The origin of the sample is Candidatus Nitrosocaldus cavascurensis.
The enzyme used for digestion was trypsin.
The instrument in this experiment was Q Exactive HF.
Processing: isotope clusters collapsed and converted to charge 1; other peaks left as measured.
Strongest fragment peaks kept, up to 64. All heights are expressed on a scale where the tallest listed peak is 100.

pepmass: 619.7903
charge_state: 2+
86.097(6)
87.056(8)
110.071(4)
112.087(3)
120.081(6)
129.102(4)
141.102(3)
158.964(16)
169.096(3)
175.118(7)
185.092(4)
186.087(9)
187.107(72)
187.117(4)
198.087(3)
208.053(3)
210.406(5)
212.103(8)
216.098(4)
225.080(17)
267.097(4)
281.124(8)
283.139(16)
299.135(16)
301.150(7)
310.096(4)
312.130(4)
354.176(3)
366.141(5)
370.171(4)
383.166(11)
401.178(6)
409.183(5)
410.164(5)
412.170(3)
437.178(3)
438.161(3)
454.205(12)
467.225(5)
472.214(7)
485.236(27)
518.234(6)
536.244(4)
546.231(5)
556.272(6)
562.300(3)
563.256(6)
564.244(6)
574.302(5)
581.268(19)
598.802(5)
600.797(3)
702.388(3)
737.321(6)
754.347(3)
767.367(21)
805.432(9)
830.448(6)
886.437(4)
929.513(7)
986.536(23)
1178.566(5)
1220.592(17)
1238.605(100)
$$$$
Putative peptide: ANNTAPNAPSNPA
Conf.: high, 99%
Modified residues: none
Theoretical neutral mass: 1237.5687 Da
Precursor error: -2.2 ppm
Intensity explained: 43%
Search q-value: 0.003
Protein: Putative Surface associated S-layer protein (NCAV_0187, A0A2K5AP30)
Observed mass: 1237.566 Da
Termini: one end was not made by the enzyme
What each peak is:
* 87.056 = N immonium
* 169.096 = y2-H2O
* 186.087 = b2
* 187.107 = y2
* 281.124 = int. PSN-H2O
* 283.139 = y3-H2O
* 299.135 = int. PSN
* 301.150 = y3
* 354.176 = int. APNA
* 370.171 = y4-H2O
* 383.166 = b4-H2O
* 401.178 = b4
* 454.205 = b5-H2O
* 467.225 = y5-H2O
* 472.214 = b5
* 485.236 = y5
* 556.272 = y6
* 581.268 = int. PNAPSN
* 737.321 = b8-NH3
* 754.347 = b8
* 767.367 = y8